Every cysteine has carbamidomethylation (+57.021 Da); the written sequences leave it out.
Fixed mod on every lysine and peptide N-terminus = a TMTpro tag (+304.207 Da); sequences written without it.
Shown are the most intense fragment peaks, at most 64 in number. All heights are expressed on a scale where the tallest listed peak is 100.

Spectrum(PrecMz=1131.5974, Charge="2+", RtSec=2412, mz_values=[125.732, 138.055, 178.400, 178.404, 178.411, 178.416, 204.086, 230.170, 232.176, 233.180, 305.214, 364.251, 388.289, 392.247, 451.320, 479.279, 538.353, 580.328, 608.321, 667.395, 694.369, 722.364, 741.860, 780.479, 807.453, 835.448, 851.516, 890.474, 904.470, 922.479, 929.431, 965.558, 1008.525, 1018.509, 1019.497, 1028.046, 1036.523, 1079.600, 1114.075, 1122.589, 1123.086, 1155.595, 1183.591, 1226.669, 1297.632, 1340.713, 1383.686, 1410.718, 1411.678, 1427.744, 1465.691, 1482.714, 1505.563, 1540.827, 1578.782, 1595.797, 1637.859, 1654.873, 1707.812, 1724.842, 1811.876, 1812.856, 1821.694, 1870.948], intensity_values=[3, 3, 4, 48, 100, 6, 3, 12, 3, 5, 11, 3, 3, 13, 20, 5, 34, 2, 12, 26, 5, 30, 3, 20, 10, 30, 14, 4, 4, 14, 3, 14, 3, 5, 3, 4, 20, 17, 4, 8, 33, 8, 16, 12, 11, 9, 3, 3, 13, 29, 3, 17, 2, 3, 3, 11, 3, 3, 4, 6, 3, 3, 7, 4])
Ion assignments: 305.214 -> tag ion | 364.251 -> a1 | 392.247 -> b1 | 451.320 -> y1 | 479.279 -> b2 | 538.353 -> y2 | 580.328 -> a3 | 608.321 -> b3 | 667.395 -> y3 | 694.369 -> a4 | 722.364 -> b4 | 780.479 -> y4 | 807.453 -> a5 | 835.448 -> b5 | 851.516 -> y5 | 904.470 -> b6-H2O | 922.479 -> b6 | 965.558 -> y6 | 1008.525 -> a7 | 1018.509 -> b7-H2O | 1019.497 -> b7-NH3 | 1036.523 -> b7 | 1079.600 -> y7 | 1122.589 -> prec-H2O++ | 1123.086 -> prec-NH3++ | 1155.595 -> a8 | 1183.591 -> b8 | 1226.669 -> y8 | 1297.632 -> b9 | 1340.713 -> y9 | 1383.686 -> a10 | 1410.718 -> y10-NH3 | 1411.678 -> b10 | 1427.744 -> y10 | 1465.691 -> b11-NH3 | 1482.714 -> b11 | 1540.827 -> y11 | 1578.782 -> b12-NH3 | 1595.797 -> b12 | 1637.859 -> y12-NH3 | 1654.873 -> y12 | 1707.812 -> b13-NH3 | 1724.842 -> b13 | 1811.876 -> b14 | 1870.948 -> y14
Best hit: SSENISNFNNALESK (confidence 99%)
Modifications: only the fixed ones | Molecular formula: C84[13C]14H158N22[15N]4O34 | Calculated mass: 2261.1785 Da | Explained intensity: 70% | Protein match: PDZ and LIM domain protein 1 (PDLIM1, O00151) | Position in protein: 152-166

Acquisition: Taxon: Homo sapiens. Sample details: strain: HCT116; material: cell lysate; extract: soluble fraction after 48-58 °C heat gradient; multiplexed treatments: water control, O-acetyl-ADP-ribose, ADP-ribose, nicotinamide, NAD, AMP (1 mM each). The protease here was trypsin. Acquisition details: instrument Orbitrap Fusion Lumos, fragmentation HCD.